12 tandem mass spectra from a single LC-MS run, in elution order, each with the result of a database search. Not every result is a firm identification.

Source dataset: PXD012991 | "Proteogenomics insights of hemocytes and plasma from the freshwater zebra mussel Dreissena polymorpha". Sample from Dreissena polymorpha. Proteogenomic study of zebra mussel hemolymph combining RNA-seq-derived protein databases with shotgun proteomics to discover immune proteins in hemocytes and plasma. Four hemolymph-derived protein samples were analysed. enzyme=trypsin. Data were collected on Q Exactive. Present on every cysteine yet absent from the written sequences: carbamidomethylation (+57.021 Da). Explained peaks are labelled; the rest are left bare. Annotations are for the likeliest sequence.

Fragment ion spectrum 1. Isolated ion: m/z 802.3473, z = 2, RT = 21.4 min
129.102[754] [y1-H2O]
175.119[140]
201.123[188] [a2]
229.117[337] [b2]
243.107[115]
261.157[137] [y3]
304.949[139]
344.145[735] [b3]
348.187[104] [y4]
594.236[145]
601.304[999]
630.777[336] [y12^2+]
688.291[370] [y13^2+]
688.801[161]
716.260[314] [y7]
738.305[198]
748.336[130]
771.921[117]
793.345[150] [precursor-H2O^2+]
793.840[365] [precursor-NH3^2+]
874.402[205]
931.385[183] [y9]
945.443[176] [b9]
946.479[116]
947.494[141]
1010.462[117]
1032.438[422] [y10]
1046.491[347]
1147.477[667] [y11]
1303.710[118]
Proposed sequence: LDDLDTSKGECSGGK + a sodium ion in place of a proton (+21.982 Da) (site open) (confidence 0.90)

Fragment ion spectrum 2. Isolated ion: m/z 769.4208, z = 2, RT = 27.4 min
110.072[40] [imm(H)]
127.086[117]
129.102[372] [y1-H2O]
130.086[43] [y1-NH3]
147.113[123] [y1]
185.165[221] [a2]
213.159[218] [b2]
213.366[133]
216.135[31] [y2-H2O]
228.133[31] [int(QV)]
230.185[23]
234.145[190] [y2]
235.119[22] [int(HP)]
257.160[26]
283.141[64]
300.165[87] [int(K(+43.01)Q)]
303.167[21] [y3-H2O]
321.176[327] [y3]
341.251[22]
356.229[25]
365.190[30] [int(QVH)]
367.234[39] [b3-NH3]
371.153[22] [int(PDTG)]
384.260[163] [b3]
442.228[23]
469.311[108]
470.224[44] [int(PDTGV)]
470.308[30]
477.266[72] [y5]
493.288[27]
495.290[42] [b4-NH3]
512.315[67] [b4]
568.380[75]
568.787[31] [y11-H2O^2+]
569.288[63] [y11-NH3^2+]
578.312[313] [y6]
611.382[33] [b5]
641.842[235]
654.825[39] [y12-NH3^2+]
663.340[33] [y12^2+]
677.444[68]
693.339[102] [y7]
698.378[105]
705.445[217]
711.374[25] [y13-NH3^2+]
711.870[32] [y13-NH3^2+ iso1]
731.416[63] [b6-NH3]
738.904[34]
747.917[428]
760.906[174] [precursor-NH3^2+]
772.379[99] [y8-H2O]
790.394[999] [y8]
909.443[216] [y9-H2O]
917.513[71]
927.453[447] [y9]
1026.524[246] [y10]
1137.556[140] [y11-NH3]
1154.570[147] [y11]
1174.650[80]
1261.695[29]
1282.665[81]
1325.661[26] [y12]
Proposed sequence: VLK(+43.01)QVHPDTGVSSK (confidence 0.75) or (+43.01)-VLKQVHPDTGVSSK (confidence 0.15)

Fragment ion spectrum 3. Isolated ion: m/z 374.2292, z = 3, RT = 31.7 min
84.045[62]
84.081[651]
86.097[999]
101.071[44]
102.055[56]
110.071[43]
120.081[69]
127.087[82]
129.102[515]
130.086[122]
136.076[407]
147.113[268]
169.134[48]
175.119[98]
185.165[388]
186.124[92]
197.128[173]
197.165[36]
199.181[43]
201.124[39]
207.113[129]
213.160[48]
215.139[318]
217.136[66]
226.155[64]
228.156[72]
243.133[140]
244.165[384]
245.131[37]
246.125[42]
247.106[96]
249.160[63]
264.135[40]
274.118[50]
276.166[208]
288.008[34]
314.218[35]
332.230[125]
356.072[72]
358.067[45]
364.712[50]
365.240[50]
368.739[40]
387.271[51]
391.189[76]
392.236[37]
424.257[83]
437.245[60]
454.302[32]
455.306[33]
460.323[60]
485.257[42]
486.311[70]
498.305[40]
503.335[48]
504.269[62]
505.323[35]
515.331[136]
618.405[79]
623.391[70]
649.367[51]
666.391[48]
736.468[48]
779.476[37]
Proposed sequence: unknown

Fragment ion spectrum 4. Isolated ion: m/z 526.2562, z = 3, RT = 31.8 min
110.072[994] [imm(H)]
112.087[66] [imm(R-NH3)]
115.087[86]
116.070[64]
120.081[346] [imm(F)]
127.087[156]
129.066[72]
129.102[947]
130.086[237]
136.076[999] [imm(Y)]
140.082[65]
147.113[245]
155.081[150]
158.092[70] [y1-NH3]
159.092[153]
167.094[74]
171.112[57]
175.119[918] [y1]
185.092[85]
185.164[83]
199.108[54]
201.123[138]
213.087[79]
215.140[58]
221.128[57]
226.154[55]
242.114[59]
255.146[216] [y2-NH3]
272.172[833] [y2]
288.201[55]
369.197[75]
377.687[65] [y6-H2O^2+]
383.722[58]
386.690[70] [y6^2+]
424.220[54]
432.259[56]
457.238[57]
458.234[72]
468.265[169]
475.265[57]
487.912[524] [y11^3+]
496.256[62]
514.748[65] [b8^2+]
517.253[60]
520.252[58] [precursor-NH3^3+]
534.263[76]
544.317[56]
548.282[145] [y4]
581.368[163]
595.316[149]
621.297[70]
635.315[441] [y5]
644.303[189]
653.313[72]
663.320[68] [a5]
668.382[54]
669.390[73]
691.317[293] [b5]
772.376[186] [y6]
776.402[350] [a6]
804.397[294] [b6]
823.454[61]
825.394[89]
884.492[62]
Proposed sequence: NYREQIHSFEPR picked at isotope +1 (confidence 0.90)
Share of listed intensity explained: 59%; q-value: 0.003

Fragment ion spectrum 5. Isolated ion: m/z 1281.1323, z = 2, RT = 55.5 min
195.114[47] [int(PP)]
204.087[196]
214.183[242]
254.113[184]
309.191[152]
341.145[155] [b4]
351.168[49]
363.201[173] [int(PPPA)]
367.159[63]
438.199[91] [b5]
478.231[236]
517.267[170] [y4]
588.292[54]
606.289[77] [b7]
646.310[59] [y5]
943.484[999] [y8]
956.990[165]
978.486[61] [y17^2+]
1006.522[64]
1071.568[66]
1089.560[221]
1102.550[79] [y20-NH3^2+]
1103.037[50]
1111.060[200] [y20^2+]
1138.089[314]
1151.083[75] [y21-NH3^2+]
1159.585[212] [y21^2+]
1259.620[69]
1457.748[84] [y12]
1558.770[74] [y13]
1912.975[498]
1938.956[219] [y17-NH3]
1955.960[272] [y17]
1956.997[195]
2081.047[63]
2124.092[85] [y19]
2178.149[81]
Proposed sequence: DAGPPPAPQTATSQQK(+43.01)PSLENIDR (confidence 0.25)

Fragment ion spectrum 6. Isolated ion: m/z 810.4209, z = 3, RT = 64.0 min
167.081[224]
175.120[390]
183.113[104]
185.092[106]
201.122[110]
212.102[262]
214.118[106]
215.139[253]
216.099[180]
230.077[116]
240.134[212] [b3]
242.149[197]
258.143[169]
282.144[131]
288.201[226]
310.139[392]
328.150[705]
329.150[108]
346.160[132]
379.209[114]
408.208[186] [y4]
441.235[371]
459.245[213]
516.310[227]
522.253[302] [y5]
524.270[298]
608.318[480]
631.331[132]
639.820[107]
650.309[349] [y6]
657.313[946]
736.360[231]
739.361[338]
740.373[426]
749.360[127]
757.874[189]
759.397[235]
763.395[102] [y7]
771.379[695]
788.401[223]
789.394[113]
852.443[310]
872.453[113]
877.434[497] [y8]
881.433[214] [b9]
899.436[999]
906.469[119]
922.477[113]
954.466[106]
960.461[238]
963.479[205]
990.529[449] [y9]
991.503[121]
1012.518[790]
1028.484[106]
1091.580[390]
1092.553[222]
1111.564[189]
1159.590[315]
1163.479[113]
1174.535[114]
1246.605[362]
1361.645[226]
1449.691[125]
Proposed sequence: AAPPSLESQLSQQTLNIQNSSSK picked at isotope +1 (confidence 0.90)
Share of listed intensity explained: 14%; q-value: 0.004

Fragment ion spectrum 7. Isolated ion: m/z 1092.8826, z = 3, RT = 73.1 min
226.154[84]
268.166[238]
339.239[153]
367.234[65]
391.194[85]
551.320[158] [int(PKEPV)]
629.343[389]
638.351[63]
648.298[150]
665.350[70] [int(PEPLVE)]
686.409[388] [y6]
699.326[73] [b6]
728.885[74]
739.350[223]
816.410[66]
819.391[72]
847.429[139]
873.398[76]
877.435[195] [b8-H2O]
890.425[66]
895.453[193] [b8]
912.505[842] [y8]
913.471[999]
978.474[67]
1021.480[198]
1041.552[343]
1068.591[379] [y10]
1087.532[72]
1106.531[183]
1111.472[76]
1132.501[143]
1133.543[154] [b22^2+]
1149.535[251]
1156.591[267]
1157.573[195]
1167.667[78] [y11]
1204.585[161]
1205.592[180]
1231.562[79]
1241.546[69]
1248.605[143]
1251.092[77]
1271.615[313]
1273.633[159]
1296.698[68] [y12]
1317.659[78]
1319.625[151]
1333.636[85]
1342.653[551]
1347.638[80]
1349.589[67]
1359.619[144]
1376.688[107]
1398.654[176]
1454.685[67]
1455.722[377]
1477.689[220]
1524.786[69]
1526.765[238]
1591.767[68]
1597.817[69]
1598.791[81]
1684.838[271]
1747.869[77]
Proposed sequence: EQSPKEPVPN(+0.98)VSDGTSVDLEVGVPEPLVETK (confidence 0.70) or EQSPKEPVPNVSDGTSVDLEVGVPEPLVETK picked at isotope +1 (confidence 0.20)

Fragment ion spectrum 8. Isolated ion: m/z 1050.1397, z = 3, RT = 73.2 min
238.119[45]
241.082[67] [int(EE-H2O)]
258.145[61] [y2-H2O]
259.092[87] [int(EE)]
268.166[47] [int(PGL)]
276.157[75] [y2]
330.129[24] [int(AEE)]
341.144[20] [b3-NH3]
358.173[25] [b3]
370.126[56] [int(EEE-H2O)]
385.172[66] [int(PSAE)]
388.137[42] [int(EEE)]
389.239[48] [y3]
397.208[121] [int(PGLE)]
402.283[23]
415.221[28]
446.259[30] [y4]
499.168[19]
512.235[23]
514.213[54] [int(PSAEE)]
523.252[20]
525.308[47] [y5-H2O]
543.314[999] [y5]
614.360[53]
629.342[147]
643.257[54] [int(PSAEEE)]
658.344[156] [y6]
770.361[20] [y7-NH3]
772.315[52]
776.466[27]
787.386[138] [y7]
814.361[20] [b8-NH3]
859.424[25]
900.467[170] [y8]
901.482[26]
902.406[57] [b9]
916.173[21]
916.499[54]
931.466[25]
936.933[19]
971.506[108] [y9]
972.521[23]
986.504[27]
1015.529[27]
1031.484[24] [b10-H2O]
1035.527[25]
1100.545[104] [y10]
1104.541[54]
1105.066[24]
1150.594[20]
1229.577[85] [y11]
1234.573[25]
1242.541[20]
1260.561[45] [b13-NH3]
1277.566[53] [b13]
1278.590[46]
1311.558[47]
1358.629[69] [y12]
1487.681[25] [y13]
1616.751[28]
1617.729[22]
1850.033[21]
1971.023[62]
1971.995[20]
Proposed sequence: K(+43.01)GESIDASAFGGNPSAEEEEEALEDPGLEK (confidence 0.60) or (+43.01)-KGESIDASAFGGNPSAEEEEEALEDPGLEK (confidence 0.30)

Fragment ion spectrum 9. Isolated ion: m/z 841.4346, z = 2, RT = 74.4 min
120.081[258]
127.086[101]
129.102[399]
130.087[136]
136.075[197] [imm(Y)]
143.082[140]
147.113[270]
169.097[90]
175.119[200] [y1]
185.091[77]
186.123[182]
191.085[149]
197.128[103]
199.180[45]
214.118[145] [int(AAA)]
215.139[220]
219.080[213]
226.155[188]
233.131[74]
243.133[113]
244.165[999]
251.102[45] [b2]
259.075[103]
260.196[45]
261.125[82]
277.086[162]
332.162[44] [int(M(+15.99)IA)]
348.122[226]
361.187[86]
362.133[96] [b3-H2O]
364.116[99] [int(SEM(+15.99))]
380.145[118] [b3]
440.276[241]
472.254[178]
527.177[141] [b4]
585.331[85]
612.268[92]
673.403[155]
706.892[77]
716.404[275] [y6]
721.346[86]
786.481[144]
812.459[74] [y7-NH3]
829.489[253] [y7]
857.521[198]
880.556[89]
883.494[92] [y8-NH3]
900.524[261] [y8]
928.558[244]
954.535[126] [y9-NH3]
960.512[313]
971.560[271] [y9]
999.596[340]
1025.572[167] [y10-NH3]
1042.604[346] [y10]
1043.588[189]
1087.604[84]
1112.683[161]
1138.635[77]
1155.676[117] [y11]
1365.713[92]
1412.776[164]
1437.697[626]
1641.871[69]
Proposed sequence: YSEM(+15.99)IAAALGALK(+43.01)ER (confidence 0.80)

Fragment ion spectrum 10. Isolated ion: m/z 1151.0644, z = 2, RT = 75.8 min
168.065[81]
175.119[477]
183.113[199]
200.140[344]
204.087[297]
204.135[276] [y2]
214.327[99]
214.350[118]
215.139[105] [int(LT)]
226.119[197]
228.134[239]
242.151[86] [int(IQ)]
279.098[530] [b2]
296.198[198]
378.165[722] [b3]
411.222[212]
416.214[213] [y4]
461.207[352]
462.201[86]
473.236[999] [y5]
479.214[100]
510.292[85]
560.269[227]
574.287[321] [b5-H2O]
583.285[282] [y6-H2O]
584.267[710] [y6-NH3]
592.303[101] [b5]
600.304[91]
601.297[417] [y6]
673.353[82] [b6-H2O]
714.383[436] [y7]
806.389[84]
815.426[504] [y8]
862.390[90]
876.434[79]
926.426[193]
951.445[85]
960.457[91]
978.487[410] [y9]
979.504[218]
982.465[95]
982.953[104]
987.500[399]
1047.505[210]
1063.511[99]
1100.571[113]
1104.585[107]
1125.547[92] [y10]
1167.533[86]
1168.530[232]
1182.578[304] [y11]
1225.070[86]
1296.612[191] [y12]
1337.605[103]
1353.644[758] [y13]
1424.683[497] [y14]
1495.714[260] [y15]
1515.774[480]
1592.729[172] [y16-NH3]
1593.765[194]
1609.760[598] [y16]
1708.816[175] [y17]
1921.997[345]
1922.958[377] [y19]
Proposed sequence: YDVLTVNAAGNGFYTIQGPDGK picked at isotope +1 (confidence 0.98)
Share of listed intensity explained: 58%; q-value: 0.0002

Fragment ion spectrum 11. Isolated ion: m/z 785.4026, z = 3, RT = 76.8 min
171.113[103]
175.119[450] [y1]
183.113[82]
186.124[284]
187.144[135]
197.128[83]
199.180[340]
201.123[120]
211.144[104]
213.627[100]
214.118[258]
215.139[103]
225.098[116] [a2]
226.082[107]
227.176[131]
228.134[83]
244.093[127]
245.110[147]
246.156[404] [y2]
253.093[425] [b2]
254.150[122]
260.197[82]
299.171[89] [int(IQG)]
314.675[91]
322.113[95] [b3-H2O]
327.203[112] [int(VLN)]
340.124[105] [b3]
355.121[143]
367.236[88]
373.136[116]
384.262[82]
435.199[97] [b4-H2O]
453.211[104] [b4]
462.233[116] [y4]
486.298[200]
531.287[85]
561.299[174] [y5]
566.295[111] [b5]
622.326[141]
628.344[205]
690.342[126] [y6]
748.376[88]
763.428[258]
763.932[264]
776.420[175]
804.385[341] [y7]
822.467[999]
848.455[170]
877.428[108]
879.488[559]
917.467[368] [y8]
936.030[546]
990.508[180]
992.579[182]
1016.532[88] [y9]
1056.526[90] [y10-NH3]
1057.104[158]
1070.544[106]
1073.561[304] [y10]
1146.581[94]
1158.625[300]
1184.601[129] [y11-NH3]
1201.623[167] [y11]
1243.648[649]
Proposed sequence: DHSLLTKDEIQGVLNEVTDAR picked at isotope +1 (confidence 0.98)
Share of listed intensity explained: 32%; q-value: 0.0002

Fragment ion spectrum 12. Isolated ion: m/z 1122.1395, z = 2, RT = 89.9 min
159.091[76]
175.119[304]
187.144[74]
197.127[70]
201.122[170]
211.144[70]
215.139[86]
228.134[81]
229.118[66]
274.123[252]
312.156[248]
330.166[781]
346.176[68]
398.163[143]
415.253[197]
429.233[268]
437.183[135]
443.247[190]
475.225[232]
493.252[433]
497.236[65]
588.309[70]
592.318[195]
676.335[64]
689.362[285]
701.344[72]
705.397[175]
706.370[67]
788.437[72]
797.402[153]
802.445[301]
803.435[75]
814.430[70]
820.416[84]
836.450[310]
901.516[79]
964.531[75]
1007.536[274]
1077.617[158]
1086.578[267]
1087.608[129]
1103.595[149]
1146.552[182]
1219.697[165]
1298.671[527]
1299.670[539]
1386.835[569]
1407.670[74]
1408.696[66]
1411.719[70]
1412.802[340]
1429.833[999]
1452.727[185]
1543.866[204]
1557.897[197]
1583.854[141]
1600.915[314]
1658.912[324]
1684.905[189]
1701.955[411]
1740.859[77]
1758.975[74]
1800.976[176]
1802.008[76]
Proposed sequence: no confident match